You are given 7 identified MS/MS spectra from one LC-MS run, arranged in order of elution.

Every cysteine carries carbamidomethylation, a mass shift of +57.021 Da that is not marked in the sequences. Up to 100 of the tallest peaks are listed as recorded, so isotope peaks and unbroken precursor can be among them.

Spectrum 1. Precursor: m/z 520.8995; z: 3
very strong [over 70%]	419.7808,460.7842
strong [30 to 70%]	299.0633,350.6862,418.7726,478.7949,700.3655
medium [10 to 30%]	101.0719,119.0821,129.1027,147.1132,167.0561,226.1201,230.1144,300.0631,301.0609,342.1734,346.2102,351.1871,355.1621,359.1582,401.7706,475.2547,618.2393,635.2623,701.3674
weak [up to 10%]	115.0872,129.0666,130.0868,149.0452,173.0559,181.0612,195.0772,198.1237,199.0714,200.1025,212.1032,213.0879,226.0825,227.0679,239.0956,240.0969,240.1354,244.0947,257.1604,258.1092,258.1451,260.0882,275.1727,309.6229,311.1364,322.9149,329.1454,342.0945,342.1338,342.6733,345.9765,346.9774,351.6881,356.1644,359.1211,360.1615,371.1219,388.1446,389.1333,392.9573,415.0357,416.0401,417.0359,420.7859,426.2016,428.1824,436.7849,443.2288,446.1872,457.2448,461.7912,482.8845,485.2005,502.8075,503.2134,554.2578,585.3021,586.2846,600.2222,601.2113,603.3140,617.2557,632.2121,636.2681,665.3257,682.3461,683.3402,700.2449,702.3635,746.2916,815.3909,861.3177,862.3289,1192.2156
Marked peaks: immonium Q (101.0719); y1-H2O (129.1027); y1-NH3 (130.0868); y1 (147.1132); b2-H2O (212.1032); b2-NH3 (213.0879); b2 (230.1144); y2-H2O (257.1604); y2-NH3 (258.1451); internal SGD (260.0882); y2 (275.1727); internal QEA-H2O (311.1364); internal QEA (329.1454); b3-NH3 (342.1338); y6-NH3++ (342.1734); y6-NH3++ M+1 (342.6733); y3 (346.2102); y6++ (350.6862); y6++ M+1 (351.1871); y6++ M+2 (351.6881); internal PQE (355.1621); internal PQE M+1 (356.1644); internal DQD (359.1211); b3 (359.1582); b3 M+1 (360.1615); internal ESGD (389.1333); internal PQEA (426.2016); b4-H2O (428.1824); b4 (446.1872); y4-H2O (457.2448); y4 (475.2547); b5-H2O (485.2005); b5 (503.2134); internal PQEAQ (554.2578); y5-H2O (585.3021); y5-NH3 (586.2846); b6-H2O (600.2222); b6-NH3 (601.2113); y5 (603.3140); b6 (618.2393); y6-H2O (682.3461); y6-NH3 (683.3402); y6 (700.3655); y6 M+1 (701.3674); b7 (746.2916); y7 (815.3909); b8 (861.3177); b8 M+1 (862.3289)
Possible sequences:
1. TQESGDQDPQEAQK, 99%
Calculated mass: 1559.6700 Da
Error: +4.3 ppm
Share of listed intensity explained: 41%
Observed mass: 1559.677 Da

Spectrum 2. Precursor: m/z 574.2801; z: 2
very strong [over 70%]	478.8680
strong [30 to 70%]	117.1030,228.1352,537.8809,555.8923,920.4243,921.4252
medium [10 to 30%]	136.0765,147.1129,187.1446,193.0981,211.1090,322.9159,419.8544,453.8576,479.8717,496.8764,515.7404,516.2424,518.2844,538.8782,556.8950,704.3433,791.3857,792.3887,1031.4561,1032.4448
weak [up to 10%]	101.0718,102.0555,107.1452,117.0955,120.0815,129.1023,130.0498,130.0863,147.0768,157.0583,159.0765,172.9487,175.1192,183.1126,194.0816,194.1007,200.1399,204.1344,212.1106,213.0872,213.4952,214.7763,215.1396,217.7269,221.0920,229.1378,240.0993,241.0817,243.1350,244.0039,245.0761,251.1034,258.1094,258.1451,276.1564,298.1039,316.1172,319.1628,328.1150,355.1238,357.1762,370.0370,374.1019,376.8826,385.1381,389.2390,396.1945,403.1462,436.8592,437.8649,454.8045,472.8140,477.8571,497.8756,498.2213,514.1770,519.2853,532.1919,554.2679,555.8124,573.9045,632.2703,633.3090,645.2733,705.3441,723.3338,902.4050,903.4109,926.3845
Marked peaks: immonium Q (101.0718); immonium E (102.0555); y1-H2O (129.1023); y1-NH3 (130.0863); y1 (147.1129); a2 (200.1399); b2-NH3 (211.1090); b2-NH3 M+1 (212.1106); b2 (228.1352); b2 M+1 (229.1378); y2-H2O (258.1451); y2 (276.1564); internal ADE-H2O (298.1039); internal ADE (316.1172); b3 (357.1762); y3 (389.2390); y7++ (396.1945); internal ESAD (403.1462); b5-NH3 (498.2213); y9-H2O++ (515.7404); y9-H2O++ M+1 (516.2424); y4 (518.2844); y4 M+1 (519.2853); y5 (633.3090); y6 (704.3433); y6 M+1 (705.3441); y7 (791.3857); y7 M+1 (792.3887); y8-H2O (902.4050); y8-H2O M+1 (903.4109); y8 (920.4243); y8 M+1 (921.4252); y9-NH3 (1031.4561)
Possible sequences:
1. VQESADELQ(deam)K, 99%
Calculated mass: 1146.5404 Da
Error: +4.5 ppm
Share of listed intensity explained: 41%
Observed mass: 1146.546 Da

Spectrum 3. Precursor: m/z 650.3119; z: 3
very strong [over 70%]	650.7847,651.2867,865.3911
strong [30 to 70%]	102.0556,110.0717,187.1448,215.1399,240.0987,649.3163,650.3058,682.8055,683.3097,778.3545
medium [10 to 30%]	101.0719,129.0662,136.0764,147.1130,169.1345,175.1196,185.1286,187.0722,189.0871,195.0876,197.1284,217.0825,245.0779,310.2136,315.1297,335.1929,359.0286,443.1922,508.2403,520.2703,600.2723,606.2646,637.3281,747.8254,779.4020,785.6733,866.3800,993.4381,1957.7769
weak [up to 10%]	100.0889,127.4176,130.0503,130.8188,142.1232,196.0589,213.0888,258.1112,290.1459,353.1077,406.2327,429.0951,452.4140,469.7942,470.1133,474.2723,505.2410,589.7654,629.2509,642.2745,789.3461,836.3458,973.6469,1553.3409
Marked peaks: immonium Q (101.0719); immonium E (102.0556); y1 (147.1130); a2 (187.1448); b2-H2O (197.1284); b2 (215.1399); b3-H2O (310.2136); internal ADQ (315.1297); y3 (335.1929); y4 (406.2327); internal QGEQ (443.1922); y5 (520.2703); prec+++ (650.3058); y7 (778.3545); y8 (865.3911); y9 (993.4381)
Possible sequences:
1. ITIADQGEQQSEENASTK, 90%
Calculated mass: 1947.9021 Da
Error: +6.0 ppm
Share of listed intensity explained: 35%
Observed mass: 1947.914 Da

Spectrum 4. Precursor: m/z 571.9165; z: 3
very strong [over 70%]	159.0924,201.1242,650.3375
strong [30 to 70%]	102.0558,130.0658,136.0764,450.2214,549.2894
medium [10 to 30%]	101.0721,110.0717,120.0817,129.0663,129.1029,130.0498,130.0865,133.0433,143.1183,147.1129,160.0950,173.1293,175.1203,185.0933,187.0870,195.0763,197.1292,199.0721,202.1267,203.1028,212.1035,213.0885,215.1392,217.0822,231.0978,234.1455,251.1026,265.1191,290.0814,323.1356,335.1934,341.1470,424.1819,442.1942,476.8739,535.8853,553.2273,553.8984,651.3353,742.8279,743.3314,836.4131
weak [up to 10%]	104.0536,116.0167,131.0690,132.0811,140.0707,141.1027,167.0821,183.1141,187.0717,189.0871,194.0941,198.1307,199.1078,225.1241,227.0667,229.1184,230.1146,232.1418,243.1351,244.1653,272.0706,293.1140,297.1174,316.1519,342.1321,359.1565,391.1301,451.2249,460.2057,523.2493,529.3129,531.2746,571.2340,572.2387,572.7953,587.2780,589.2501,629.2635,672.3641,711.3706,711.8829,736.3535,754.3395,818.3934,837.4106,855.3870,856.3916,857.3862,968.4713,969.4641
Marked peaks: immonium Q (101.0721); a1 (102.0558); y1-H2O (129.1029); y1-NH3 (130.0865); immonium C(cam) (133.0433); y1 (147.1129); y3-H2O++ (159.0924); a2 (203.1028); b2-H2O (213.0885); b2 (231.0978); y2 (234.1455); internal TVD (316.1519); y3 (335.1934); b3-H2O (341.1470); b3-NH3 (342.1321); b3 (359.1565); internal TEC (391.1301); b4-H2O (442.1942); y4 (450.2214); y4 M+1 (451.2249); b4 (460.2057); y5-H2O (531.2746); y5 (549.2894); b5 (589.2501); y6 (650.3375); y6 M+1 (651.3353); y7 (836.4131); y7 M+1 (837.4106)
Possible sequences:
1. ETQTECEWTVDTSK, 99%
Calculated mass: 1712.7199 Da
Error: +4.5 ppm
Share of listed intensity explained: 40%
Observed mass: 1712.728 Da

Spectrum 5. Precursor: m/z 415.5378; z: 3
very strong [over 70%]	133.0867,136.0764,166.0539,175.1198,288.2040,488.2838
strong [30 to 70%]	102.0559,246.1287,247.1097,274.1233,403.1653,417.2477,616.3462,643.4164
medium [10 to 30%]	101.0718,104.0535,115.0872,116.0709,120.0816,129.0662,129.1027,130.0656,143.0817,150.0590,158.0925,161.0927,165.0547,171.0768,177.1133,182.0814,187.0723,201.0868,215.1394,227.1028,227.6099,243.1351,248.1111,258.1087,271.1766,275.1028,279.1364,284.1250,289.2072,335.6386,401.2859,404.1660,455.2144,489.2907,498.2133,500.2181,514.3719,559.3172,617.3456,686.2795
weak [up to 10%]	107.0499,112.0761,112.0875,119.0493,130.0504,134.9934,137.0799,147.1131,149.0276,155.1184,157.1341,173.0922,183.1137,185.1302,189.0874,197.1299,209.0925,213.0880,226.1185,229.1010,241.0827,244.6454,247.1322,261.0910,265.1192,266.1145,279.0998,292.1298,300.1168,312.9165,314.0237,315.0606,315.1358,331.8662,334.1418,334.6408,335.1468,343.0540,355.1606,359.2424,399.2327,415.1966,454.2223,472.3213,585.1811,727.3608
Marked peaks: immonium E (102.0559); immonium R-NH3 (112.0875); y1-NH3 (158.0925); y1 (175.1198); y4++ (244.6454); a2 (246.1287); a2 M+1 (247.1322); internal EGA (258.1087); internal PEG-H2O (266.1145); y2-NH3 (271.1766); b2 (274.1233); internal PEG (284.1250); y2 (288.2040); y2 M+1 (289.2072); internal PEGA (355.1606); y3-H2O (399.2327); b3 (403.1653); b3 M+1 (404.1660); y3 (417.2477); y4 (488.2838); y4 M+1 (489.2907); b4 (500.2181); y5 (559.3172); y6 (616.3462); y6 M+1 (617.3456); b6 (686.2795)
Possible sequences:
1. CLEPEGAAELR, 99%
Calculated mass: 1243.5867 Da
Error: +3.9 ppm
Share of listed intensity explained: 41%
Observed mass: 1243.592 Da

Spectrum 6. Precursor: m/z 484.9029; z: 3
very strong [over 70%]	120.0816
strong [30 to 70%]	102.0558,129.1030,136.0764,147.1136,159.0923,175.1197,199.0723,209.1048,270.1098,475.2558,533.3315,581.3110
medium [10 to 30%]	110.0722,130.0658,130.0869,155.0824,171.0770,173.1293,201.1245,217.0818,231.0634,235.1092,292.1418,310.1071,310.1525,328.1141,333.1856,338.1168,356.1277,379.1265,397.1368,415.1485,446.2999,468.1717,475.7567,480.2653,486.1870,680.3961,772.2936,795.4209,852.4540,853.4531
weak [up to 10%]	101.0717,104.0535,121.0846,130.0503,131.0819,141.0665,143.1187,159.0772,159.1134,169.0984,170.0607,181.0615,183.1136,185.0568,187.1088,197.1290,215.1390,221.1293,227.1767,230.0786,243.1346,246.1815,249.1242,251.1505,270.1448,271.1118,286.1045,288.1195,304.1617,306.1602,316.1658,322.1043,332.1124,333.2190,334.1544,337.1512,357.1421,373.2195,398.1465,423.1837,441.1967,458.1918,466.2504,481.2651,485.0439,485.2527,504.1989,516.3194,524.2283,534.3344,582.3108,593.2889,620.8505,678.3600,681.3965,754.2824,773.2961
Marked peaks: a1 (102.0558); immonium F (120.0816); immonium F M+1 (121.0846); y1-H2O (129.1030); y1-NH3 (130.0869); y1 (147.1136); b2-H2O (199.0723); y4-NH3++ (215.1390); b2 (217.0818); y2 (246.1815); internal PGD (270.1098); internal PGD M+1 (271.1118); internal ESA (288.1195); b3-H2O (328.1141); y3 (333.2190); b4-H2O (415.1485); y4 (446.2999); y9-H2O++ (466.2504); y9++ (475.2558); y9++ M+1 (475.7567); b5 (504.1989); y5 (533.3315); y5 M+1 (534.3344); y6 (680.3961); y6 M+1 (681.3965); y7 (795.4209); y8 (852.4540); y8 M+1 (853.4531)
Possible sequences:
1. ESESAPGDFSLSVK, 99%
Calculated mass: 1451.6780 Da
Error: +6.1 ppm
Share of listed intensity explained: 45%
Observed mass: 1451.687 Da

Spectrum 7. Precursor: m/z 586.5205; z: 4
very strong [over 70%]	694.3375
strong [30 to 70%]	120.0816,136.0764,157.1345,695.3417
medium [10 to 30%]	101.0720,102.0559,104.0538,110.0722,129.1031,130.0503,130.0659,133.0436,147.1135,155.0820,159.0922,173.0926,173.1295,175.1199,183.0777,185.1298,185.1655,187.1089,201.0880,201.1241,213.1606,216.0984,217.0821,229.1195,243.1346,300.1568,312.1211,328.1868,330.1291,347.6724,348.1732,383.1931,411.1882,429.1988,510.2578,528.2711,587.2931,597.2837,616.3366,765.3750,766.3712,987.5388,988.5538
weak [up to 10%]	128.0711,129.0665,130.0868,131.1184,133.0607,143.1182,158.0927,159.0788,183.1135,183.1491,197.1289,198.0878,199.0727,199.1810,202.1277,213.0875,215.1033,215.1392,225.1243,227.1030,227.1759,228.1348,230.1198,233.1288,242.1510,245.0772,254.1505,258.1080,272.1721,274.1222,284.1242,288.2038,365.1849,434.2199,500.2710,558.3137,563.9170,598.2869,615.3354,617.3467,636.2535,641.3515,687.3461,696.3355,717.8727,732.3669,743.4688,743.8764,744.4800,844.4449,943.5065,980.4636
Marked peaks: immonium Q (101.0720); a1 (102.0559); immonium M (104.0538); immonium C(cam) (133.0436); immonium Y (136.0764); y1-NH3 (158.0927); a2 (173.0926); y1 (175.1199); b2-H2O (183.0777); internal GGT-H2O (198.0878); b2 (201.0880); internal GGT (216.0984); internal AEV (300.1568); b3-H2O (312.1211); internal EVV (328.1868); b3 (330.1291); y5++ (347.6724); y5++ M+1 (348.1732); y6++ (383.1931); b4-H2O (411.1882); b4 (429.1988); y3 (434.2199); a5 (500.2710); b5-H2O (510.2578); b5 (528.2711); y4 (597.2837); y4 M+1 (598.2869); b6 (641.3515); y5 (694.3375); y5 M+1 (695.3417); y6 (765.3750); y8 (980.4636)
Possible sequences:
1. EAEVVLCGGTESMSQAPYCVR, 99%
Calculated mass: 2342.0341 Da
Error: +8.0 ppm
Share of listed intensity explained: 46%
Observed mass: 2342.053 Da

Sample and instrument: Organism of origin: Homo sapiens. Recorded for this sample: material: colorectal tissue, microdissected cells (FFPE); clinical group: cancer. The peptides result from digestion with trypsin. Ion dissociation was performed by HCD.